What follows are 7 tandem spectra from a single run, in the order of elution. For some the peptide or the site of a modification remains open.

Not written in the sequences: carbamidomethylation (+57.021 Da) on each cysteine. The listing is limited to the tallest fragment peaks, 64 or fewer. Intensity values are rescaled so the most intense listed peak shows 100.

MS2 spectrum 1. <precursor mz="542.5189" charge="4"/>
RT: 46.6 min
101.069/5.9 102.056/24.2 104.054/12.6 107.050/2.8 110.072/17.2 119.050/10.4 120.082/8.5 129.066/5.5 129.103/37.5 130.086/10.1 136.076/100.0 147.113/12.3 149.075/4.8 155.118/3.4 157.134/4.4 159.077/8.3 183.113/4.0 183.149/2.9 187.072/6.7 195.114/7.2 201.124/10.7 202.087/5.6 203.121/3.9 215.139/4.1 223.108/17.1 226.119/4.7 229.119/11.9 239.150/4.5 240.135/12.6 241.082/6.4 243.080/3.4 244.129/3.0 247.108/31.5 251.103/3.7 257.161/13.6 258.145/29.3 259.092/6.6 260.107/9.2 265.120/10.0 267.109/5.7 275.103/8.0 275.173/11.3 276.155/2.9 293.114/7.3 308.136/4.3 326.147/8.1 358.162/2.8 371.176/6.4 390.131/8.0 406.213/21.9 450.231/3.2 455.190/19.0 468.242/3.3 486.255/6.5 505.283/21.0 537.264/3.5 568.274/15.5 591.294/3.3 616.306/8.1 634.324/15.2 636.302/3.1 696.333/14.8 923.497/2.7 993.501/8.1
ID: EYDALDKEIQEATKQEEK
ID confidence: 0.60
Fragment ions: 102.06 (a1) | 129.10 (y1-H2O) | 130.09 (y1-NH3) | 136.08 (imm(Y)) | 147.11 (y1) | 258.15 (y2-H2O) | 265.12 (a2) | 275.10 (b2-H2O) | 276.16 (y2) | 293.11 (b2) | 390.13 (b3-H2O) | 486.26 (internal-LDKE) | 537.26 (y9-NH3^2)
Apparently also in the isolation window: TSHEIQKVEEVSYEVMQK, charge 4, m/z 541.77; its peaks: 275.17 (y2) | 326.15 (b3) | 406.21 (y3) | 455.19 (b4) | 505.28 (y4) | 568.27 (b5) | 634.32 (y5) | 696.33 (b6) | 923.50 (b8)

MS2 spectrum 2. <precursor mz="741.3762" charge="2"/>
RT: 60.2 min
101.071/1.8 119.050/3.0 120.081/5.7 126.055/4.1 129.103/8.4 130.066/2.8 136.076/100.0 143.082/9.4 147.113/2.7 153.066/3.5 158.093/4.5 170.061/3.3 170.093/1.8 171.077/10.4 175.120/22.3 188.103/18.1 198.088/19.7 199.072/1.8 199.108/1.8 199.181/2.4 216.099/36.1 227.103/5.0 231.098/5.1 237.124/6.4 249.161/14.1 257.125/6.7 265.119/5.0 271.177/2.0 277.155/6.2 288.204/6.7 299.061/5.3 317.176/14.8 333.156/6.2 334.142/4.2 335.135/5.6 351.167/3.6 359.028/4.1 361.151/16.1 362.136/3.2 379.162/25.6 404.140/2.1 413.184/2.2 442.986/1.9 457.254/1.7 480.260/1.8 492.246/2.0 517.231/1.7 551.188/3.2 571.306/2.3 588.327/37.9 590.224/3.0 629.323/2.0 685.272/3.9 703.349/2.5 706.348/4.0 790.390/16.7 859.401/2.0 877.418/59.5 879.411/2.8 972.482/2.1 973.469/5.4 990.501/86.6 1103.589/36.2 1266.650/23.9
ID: NTYILSSDNWLR
ID confidence: 0.99
Mods: none
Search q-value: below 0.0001
Fragment ions: 136.08 (imm(Y)) | 158.09 (y1-NH3) | 175.12 (y1) | 188.10 (a2) | 198.09 (b2-H2O) | 199.07 (b2-NH3) | 216.10 (b2) | 237.12 (internal-TY-CO) | 249.16 (internal-YI-CO) | 265.12 (internal-TY) | 271.18 (y2-NH3) | 277.16 (internal-YI) | 288.20 (y2) | 351.17 (a3) | 361.15 (b3-H2O) | 362.14 (b3-NH3) | 379.16 (b3) | 404.14 (internal-SSDN) | 457.25 (y3-NH3) | 492.25 (b4) | 571.31 (y4-NH3) | 588.33 (y4) | 703.35 (y5) | 790.39 (y6) | 859.40 (y7-H2O) | 877.42 (y7) | 973.47 (y8-NH3) | 990.50 (y8) | 1103.59 (y9) | 1266.65 (y10)

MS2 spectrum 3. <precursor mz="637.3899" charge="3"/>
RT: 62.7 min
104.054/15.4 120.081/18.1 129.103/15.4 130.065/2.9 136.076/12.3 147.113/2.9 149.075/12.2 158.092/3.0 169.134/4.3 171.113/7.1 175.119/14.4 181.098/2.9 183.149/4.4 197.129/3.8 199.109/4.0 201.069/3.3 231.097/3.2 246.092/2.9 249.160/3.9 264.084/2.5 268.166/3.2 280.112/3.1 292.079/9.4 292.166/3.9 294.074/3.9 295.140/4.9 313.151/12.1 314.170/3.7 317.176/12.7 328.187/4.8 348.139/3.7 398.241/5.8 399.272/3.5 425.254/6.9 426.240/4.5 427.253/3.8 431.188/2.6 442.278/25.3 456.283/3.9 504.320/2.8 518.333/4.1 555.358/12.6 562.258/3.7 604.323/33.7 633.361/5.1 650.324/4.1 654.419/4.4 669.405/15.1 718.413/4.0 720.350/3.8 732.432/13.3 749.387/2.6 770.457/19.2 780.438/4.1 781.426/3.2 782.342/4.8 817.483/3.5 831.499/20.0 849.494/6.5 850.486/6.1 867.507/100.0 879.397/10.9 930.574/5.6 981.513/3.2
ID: IYKLDVVVIPTNLPVAR
ID confidence: 0.99
Mods: none
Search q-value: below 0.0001
Fragment ions: 136.08 (imm(Y)) | 158.09 (y1-NH3) | 169.13 (internal-PV-CO) | 171.11 (internal-VA) | 175.12 (y1) | 181.10 (internal-PT-H2O) | 197.13 (internal-PV) | 199.11 (internal-PT) | 249.16 (a2) | 268.17 (internal-PVA) | 292.17 (internal-YK) | 295.14 (internal-PTN-H2O) | 313.15 (internal-PTN) | 314.17 (internal-DVV) | 328.19 (internal-LDV) | 425.25 (y4-NH3) | 427.25 (internal-LDVV) | 442.28 (y4) | 456.28 (internal-KLDV) | 518.33 (b4) | 555.36 (y5) | 633.36 (b5) | 669.41 (y6) | 732.43 (b6) | 770.46 (y7) | 831.50 (b7) | 849.49 (y8-H2O) | 850.49 (y8-NH3) | 867.51 (y8) | 930.57 (b8)

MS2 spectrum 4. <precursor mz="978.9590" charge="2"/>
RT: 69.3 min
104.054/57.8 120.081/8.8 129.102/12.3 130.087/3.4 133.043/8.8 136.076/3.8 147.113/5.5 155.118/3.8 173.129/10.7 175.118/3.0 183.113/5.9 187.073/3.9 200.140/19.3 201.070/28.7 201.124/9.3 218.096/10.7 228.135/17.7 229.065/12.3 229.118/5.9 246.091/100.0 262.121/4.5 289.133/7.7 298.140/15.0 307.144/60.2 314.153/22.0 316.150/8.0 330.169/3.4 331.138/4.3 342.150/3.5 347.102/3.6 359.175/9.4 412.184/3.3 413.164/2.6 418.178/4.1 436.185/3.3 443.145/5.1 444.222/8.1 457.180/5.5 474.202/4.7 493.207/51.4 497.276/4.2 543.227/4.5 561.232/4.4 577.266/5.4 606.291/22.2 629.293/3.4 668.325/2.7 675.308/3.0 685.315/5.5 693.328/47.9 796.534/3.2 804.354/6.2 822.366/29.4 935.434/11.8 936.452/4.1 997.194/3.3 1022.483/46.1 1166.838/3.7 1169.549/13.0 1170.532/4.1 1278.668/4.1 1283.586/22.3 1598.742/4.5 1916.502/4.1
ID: MNIDSLNFSIESLGECK
ID confidence: 0.99
Mods: only the fixed ones
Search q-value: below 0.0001
Fragment ions: 104.05 (imm(M)) | 120.08 (imm(F)) | 129.10 (y1-H2O) | 130.09 (y1-NH3) | 133.04 (imm(C(cam))) | 147.11 (y1) | 173.13 (internal-SL-CO) | 183.11 (internal-SL-H2O) | 187.07 (internal-GE) | 200.14 (internal-NI-CO) | 201.12 (internal-SL) | 218.10 (a2) | 228.14 (internal-NI) | 229.07 (b2-NH3) | 229.12 (internal-ID) | 246.09 (b2) | 262.12 (internal-NF) | 289.13 (y2-H2O) | 298.14 (internal-IDS-H2O) | 307.14 (y2) | 316.15 (internal-IDS) | 330.17 (internal-SIE) | 342.15 (b3-NH3) | 347.10 (internal-GEC) | 359.18 (b3) | 418.18 (y3-H2O) | 436.19 (y3) | 457.18 (b4-NH3) | 474.20 (b4) | 493.21 (y4) | 543.23 (b5-H2O) | 561.23 (b5) | 606.29 (y5) | 675.31 (y6-H2O) | 693.33 (y6) | 804.35 (y7-H2O) | 822.37 (y7) | 935.43 (b8) | 1022.48 (y9) | 1169.55 (y10) | 1283.59 (y11) | 1598.74 (y14)

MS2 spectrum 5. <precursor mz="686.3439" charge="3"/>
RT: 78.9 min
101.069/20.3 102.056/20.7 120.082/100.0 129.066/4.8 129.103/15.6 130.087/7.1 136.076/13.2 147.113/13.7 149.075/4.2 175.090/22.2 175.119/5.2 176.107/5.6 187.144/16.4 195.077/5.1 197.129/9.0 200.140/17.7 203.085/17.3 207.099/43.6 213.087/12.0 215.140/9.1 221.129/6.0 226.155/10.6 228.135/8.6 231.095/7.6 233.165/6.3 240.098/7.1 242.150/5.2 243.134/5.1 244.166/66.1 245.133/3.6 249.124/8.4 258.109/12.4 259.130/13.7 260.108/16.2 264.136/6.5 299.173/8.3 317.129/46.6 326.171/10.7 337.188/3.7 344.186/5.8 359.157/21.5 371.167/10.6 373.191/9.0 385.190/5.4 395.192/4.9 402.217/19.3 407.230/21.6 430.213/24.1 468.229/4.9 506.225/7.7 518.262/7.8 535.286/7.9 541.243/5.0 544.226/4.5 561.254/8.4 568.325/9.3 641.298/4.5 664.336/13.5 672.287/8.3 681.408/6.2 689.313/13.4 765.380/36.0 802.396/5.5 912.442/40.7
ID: MANIMQLETLFTEQYPK
ID confidence: 0.99
Mods: none
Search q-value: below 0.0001
Fragment ions: 102.06 (imm(E)) | 120.08 (imm(F)) | 129.10 (y1-H2O) | 130.09 (y1-NH3) | 136.08 (imm(Y)) | 147.11 (y1) | 175.09 (a2) | 187.14 (internal-TL-CO) | 197.13 (internal-TL-H2O) | 200.14 (internal-NI-CO) | 203.09 (b2) | 215.14 (internal-TL) | 221.13 (internal-FT-CO) | 226.16 (y2-H2O) | 228.14 (internal-NI) | 240.10 (internal-EQ-H2O) | 242.15 (internal-QL) | 243.13 (internal-LE) | 244.17 (y2) | 245.13 (internal-IM) | 249.12 (internal-FT) | 258.11 (internal-EQ) | 260.11 (internal-MQ) | 299.17 (internal-ANI) | 317.13 (b3) | 359.16 (internal-TEQ) | 373.19 (internal-IMQ) | 402.22 (a4) | 407.23 (y3) | 430.21 (b4) | 506.23 (internal-FTEQ) | 518.26 (y4-NH3) | 535.29 (y4) | 544.23 (b5-NH3) | 561.25 (b5) | 664.34 (y5) | 672.29 (b6-NH3) | 689.31 (b6) | 765.38 (y6) | 802.40 (b7) | 912.44 (y7)

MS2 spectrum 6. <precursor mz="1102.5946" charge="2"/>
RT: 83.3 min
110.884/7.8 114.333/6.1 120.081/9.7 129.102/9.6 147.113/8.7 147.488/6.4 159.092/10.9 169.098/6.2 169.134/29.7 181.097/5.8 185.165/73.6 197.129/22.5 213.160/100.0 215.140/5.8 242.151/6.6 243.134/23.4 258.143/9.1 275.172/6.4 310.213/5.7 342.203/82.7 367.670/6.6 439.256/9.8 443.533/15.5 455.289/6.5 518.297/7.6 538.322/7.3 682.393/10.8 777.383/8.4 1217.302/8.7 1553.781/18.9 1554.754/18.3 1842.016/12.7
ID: VLELPVPTMGGEDIAFFLQK
ID confidence: 0.90
Mods: none
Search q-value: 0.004
Fragment ions: 120.08 (imm(F)) | 129.10 (y1-H2O) | 147.11 (y1) | 169.13 (internal-PV-CO) | 185.17 (a2) | 197.13 (internal-PV) | 213.16 (b2) | 215.14 (internal-LE-CO) | 242.15 (internal-LQ) | 243.13 (internal-LE) | 258.14 (y2-NH3) | 275.17 (y2) | 310.21 (internal-LPV) | 342.20 (b3) | 439.26 (internal-ELPV) | 455.29 (b4) | 518.30 (y4-NH3) | 682.39 (y5) | 777.38 (y14^2) | 1553.78 (y14)

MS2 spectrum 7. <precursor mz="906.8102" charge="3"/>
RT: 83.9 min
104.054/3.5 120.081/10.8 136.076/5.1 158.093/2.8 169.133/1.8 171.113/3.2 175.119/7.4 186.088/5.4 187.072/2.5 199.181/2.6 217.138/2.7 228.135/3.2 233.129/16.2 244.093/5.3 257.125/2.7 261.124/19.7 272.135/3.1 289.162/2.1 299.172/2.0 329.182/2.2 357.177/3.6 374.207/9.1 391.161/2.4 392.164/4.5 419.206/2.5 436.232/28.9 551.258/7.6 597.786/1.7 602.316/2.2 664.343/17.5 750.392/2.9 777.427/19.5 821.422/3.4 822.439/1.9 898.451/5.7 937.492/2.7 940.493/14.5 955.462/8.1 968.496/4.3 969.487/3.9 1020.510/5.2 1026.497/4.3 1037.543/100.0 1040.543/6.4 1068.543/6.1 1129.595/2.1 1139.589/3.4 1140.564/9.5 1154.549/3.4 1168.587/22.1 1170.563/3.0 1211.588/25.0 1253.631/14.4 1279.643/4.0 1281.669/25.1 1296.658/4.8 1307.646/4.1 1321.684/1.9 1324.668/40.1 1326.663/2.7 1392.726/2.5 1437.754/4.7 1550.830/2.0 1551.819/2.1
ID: IGGEFGVTHGLANAILMPYIIDFNR
ID confidence: 0.99
Mods: none
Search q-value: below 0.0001
Fragment ions: 104.05 (imm(M)) | 120.08 (imm(F)) | 136.08 (imm(Y)) | 158.09 (y1-NH3) | 171.11 (b2) | 175.12 (y1) | 186.09 (internal-AN) | 187.07 (internal-GE) | 228.14 (b3) | 233.13 (internal-PY-CO) | 244.09 (internal-GGE) | 257.13 (internal-ANA) | 261.12 (internal-PY) | 272.14 (y2-NH3) | 289.16 (y2) | 299.17 (internal-LAN) | 329.18 (a4) | 357.18 (b4) | 374.21 (internal-PYI) | 391.16 (internal-GGEF) | 392.16 (internal-MPY) | 419.21 (y3-NH3) | 436.23 (y3) | 551.26 (y4) | 602.32 (internal-PYIID) | 664.34 (y5) | 777.43 (y6) | 898.45 (b9) | 940.49 (y7) | 955.46 (b10) | 1020.51 (y8-NH3) | 1037.54 (y8) | 1068.54 (b11) | 1139.59 (b12) | 1168.59 (y9) | 1253.63 (b13) | 1281.67 (y10) | 1307.65 (b14-NH3) | 1324.67 (b14) | 1437.75 (b15) | 1550.83 (b16)

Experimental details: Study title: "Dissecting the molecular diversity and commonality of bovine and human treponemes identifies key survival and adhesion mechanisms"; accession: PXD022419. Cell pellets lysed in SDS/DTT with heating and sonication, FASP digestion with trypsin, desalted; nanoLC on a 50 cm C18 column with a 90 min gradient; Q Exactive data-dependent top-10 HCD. Enzyme: trypsin. The data come from Q Exactive.